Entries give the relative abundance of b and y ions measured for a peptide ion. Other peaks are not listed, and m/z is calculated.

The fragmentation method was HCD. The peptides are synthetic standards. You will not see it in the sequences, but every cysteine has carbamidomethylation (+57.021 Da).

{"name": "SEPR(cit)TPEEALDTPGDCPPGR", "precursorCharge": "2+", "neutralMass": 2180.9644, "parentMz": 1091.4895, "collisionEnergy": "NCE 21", "mz": [426.2459,471.2198,572.2675,586.2766,855.3777,856.3832,927.4054,956.4254,983.4522,1071.4524,1111.5266,1184.5365,1226.5536,1255.5736,1327.6012,1384.6162,1596.7024,1610.7115,1711.7592], "relInt": [0.070,0.010,0.150,0.070,0.190,0.070,0.020,0.110,1.000,0.050,0.050,0.020,0.090,0.020,0.090,0.010,0.020,0.130,0.020], "ion": ["y4","b4","b5","y5","y8","y16^2","b8","y9","y18^2","y10","b10","y11","b11","y12","b12","y13","b15","y15","y16"]}

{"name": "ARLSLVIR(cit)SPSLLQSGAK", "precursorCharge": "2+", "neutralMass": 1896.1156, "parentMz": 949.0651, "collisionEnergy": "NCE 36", "mz": [147.1128,218.1499,275.1714,362.2034,490.2620,541.3456,603.3461,640.4141,753.4981,900.5149,910.5833,987.5469,997.6153,1294.7842,1407.8682], "relInt": [0.460,0.220,0.480,1.000,0.190,0.130,0.220,0.670,0.400,0.450,0.340,0.540,0.390,0.350,0.200], "ion": ["y1","y2","y3","y4","y5","b5","y6","b6","b7","y9","b8","y10","b9","b12","b13"]}

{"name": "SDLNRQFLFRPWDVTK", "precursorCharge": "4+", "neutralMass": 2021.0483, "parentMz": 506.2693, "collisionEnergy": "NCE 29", "mz": [147.1128,203.0663,248.1605,347.2289,524.7823,531.6281,569.6423,581.3244,586.2944,607.3370,645.6794,654.8586,714.3529,718.8879,745.3879,780.9072,861.4213], "relInt": [0.110,0.170,0.090,0.100,0.200,0.050,0.340,0.230,0.030,1.000,0.360,0.110,0.040,0.020,0.040,0.030,0.030], "ion": ["y1","b2","y2","y3","y8^2","y12^3","y13^3","y9^2","b5","y14^3","y15^3","y10^2","b6","y11^2","y6","b12^2","b7"]}

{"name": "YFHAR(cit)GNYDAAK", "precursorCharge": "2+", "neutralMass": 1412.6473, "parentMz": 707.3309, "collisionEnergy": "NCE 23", "mz": [147.1128,218.1499,289.1870,311.1390,404.2140,448.1979,519.2350,552.2651,563.2410,567.2773,598.7596,625.7993,676.3202,681.3203,738.3417,847.3846,895.4268,966.4639,1010.4479,1103.5228,1125.4749,1196.5120,1267.5491], "relInt": [0.100,0.070,0.150,0.040,0.040,0.320,0.170,1.000,0.030,0.030,0.030,0.100,0.100,0.030,0.410,0.010,0.130,0.240,0.020,0.050,0.100,0.050,0.080], "ion": ["y1","y2","y3","b2","y4","b3","b4","y10^2","b9^2","y5","b10^2","y11^2","b5","y6","y7","b7","y8","y9","b8","y10","b9","b10","b11"]}

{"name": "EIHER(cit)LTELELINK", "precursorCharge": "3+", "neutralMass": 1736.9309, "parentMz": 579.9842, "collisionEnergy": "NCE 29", "mz": [131.0815,147.1128,243.1339,244.1656,261.1557,333.6639,365.2289,374.2398,380.1928,390.2060,440.7298,487.3239,505.2511,509.2354,616.3665,626.3144,666.3206,729.4505,739.3985,779.4046,880.4523,959.5408,1009.4949,1251.6216], "relInt": [0.030,0.310,0.210,0.020,0.480,0.030,0.120,0.390,0.090,0.030,0.080,0.610,0.020,0.080,1.000,0.100,0.200,0.830,0.030,0.240,0.090,0.330,0.240,0.070], "ion": ["y2^2","y1","b2","y4^2","y2","b5^2","y6^2","y3","b3","b6^2","b7^2","y4","b8^2","b4","y5","b10^2","b5","y6","b12^2","b6","b7","y8","b8","b10"]}

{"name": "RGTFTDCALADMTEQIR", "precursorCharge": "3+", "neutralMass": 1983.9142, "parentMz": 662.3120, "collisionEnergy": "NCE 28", "mz": [175.1190,282.1505,288.2030,339.6639,389.1998,416.2616,419.6793,455.1978,462.2459,511.7398,538.7739,545.3042,547.2584,563.2936,604.7719,646.3519,678.3206,720.8159,777.3923,838.3512,892.4193,909.3883,963.4564,1022.4724,1076.5405,1093.5095,1147.5776,1208.5365,1339.5769], "relInt": [0.130,0.020,0.070,0.020,0.030,0.090,0.050,0.140,0.060,0.110,0.020,0.220,0.040,0.060,0.040,0.420,0.130,0.020,0.290,0.160,0.700,1.000,0.700,0.210,0.140,0.050,0.030,0.130,0.020], "ion": ["y1","b5^2","y2","b6^2","y6^2","y3","b7^2","b8^2","b4","b9^2","y9^2","y4","b10^2","b5","b11^2","y5","b6","b13^2","y6","b7","y7","b8","y8","b9","y9","b10","y10","b11","b12"]}

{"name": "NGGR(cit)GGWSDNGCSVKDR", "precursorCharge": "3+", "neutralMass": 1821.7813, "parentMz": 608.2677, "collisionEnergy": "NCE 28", "mz": [172.0717,175.1190,229.0931,290.1459,302.6743,382.6896,411.2003,418.2408,468.2218,525.7353,569.2513,604.3413,662.2910,690.8017,719.3124,764.3719,797.8550,821.3934,826.3657,888.3595,935.4363,1137.4954], "relInt": [0.190,0.080,0.090,0.030,0.010,0.020,0.100,0.070,0.110,0.030,0.380,0.080,0.180,0.210,1.000,0.020,0.020,0.070,0.080,0.040,0.030,0.030], "ion": ["b2","y1","b3","y2","y5^2","y6^2","y7^2","y3","y8^2","y9^2","y10^2","y5","y11^2","y12^2","y13^2","y6","y14^2","y7","y15^2","b9","y8","y10"]}